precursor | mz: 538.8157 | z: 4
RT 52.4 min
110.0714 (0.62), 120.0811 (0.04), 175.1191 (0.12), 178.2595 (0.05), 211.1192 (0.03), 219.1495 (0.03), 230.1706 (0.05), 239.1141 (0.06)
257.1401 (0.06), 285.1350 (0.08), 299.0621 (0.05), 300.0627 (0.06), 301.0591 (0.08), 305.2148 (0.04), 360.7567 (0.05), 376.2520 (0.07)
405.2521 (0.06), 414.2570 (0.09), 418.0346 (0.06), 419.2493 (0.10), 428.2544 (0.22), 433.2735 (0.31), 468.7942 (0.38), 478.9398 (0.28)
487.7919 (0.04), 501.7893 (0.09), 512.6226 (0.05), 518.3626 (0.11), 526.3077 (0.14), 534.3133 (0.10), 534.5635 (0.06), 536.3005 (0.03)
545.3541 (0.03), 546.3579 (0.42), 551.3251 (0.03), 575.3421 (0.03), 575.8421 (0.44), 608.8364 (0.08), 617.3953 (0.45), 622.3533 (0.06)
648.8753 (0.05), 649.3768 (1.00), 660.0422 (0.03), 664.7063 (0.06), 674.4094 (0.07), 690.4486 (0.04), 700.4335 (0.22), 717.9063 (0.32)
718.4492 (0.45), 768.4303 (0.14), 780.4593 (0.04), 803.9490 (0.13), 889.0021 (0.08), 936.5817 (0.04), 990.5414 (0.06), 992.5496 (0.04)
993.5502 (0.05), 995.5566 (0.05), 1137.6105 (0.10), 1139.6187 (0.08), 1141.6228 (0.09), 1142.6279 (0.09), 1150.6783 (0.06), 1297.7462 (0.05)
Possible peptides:
- [TMTpro]-AGIATHFVDSEK[TMTpro]LR (99%)
PTMs: a TMTpro tag on the N-terminus and a TMTpro tag on K12 | Error: +1.8 ppm | Share of listed intensity explained: 84% | Bond coverage: 12 of 13 | Protein: 3-hydroxyisobutyryl-CoA hydrolase, mitochondrial (Hibch, Q8QZS1) | Residues: 209-222 | Species: Mus musculus | Observed mass: 2151.234 Da | Residues the ladder does not order: S10-E11
Ion assignments: 110.0714 is imm H, 120.0811 is imm F, 175.1191 is y1, 211.1192 is TH-CO internal, 239.1141 is TH internal, 257.1401 is HF-CO internal, 285.1350 is HF internal, 305.2148 is cleaved tag, 360.7567 is y3++, 376.2520 is b1, 419.2493 is b6-H2O++, 428.2544 is b6++, 433.2735 is b2, 468.7942 is y5++, 478.9398 is y9+++, 501.7893 is b7++, 512.6226 is y10+++, 518.3626 is a3, 526.3077 is y6++, 534.3133 is prec-H2O++++, 534.5635 is prec-NH3++++, 536.3005 is y11+++, 546.3579 is b3, 551.3251 is b8++, 575.8421 is y7++, 608.8364 is b9++, 617.3953 is b4, 622.3533 is b12+++, 649.3768 is y8++, 660.0422 is b13+++, 690.4486 is a5, 700.4335 is b5-H2O, 717.9063 is y9++, 718.4492 is b5, 768.4303 is y10++, 803.9490 is y11++, 889.0021 is y13++, 936.5817 is y5, 1150.6783 is y7, 1297.7462 is y8

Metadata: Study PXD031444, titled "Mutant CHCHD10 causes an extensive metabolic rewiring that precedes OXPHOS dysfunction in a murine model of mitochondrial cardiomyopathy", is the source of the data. organism=Mus musculus. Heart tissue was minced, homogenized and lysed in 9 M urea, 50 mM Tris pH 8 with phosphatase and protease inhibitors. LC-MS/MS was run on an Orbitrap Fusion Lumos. Conditions of this sample: material: heart. Protein digestion was performed with trypsin. Tandem mass spectra were obtained on Orbitrap Fusion Lumos by means of HCD fragmentation.